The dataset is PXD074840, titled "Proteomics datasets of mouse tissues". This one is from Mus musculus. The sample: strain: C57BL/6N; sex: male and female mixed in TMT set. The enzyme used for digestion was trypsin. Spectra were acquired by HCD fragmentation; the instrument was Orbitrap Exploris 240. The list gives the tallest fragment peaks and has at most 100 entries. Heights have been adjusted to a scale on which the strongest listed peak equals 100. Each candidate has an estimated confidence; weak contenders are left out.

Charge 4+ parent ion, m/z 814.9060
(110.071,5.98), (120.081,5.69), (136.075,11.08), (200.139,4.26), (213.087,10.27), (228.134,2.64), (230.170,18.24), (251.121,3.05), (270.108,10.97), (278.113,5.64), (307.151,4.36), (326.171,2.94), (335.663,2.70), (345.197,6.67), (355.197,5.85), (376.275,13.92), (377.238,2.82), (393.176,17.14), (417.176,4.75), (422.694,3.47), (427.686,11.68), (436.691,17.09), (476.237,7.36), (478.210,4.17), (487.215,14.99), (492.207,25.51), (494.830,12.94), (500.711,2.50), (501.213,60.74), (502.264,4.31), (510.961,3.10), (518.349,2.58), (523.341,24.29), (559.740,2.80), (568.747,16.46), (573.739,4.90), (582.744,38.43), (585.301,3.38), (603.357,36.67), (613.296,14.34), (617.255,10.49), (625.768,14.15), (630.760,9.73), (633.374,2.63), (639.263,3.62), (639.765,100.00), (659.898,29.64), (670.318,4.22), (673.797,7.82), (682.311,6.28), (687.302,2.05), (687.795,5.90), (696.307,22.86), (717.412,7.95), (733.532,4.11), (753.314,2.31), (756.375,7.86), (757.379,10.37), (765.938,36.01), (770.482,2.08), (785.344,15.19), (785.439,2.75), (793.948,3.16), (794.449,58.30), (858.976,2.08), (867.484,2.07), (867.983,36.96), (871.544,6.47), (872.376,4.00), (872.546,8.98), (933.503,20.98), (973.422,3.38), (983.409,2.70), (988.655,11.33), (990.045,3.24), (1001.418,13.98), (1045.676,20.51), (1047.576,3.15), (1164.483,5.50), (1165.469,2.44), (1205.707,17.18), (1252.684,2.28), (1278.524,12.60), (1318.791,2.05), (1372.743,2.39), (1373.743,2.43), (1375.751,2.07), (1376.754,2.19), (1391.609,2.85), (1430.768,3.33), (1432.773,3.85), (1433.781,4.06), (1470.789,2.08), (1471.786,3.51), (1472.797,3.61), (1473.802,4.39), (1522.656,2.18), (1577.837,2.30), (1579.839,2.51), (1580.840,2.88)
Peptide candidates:
  [+229.1629]-DMHGDSEYNIMFGPDIC[+57.0215]GPGTK[+229.1629]K[+229.1629], confident, 99%
Mods: a TMT 6/10/11-plex tag on the N-terminus, carbamidomethylation on C17, a TMT 6/10/11-plex tag on K22 and a TMT 6/10/11-plex tag on K23 | Elemental formula: C133[13C]12H225N32[15N]3O43S3 | Share of listed intensity explained: 81% | Backbone bonds with an ion: 20 of 22 | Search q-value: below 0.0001 | Source protein: Calreticulin (Calr, P14211) | Protein's organism: Mus musculus | Precursor neutral mass: 3255.595 Da | Order not shown by the fragments: P19-T21
Fragment matches: Imm-H = 110.071, Imm-F = 120.081, Imm-Y = 136.075, internal NI-CO = 200.139, internal PD = 213.087, internal NI = 228.134, whole tag = 230.170, internal GPD = 270.108, internal YN = 278.113, b3^2+ = 307.151, internal PDI = 326.171, b4^2+ = 335.663, b1 = 345.197, y1 = 376.275, b5^2+ = 393.176, internal FGPD = 417.176, b6-H2O^2+ = 427.686, b6^2+ = 436.691, b2 = 476.237, b7-H2O^2+ = 492.207, y5^2+ = 494.830, b7^2+ = 501.213, y10^3+ = 510.961, y6^2+ = 523.341, b8-H2O^2+ = 573.739, b8^2+ = 582.744, a3 = 585.301, y7^2+ = 603.357, b3 = 613.296, b9-H2O^2+ = 630.760, b9^2+ = 639.765, y8^2+ = 659.898, b4 = 670.318, b10-H2O^2+ = 687.302, b10-NH3^2+ = 687.795, b10^2+ = 696.307, y9^2+ = 717.412, y2 = 733.532, b11-NH3^2+ = 753.314, y10^2+ = 765.938, b5 = 785.344, y11-H2O^2+ = 785.439, y11^2+ = 794.449, y12-H2O^2+ = 858.976, y12^2+ = 867.983, b6 = 872.376, y13^2+ = 933.503, a7 = 973.422, b7-H2O = 983.409, y5 = 988.655, y14^2+ = 990.045, b7 = 1001.418, y6 = 1045.676, b8 = 1164.483, y7 = 1205.707, b9 = 1278.524, y8 = 1318.791, b10 = 1391.609, b11 = 1522.656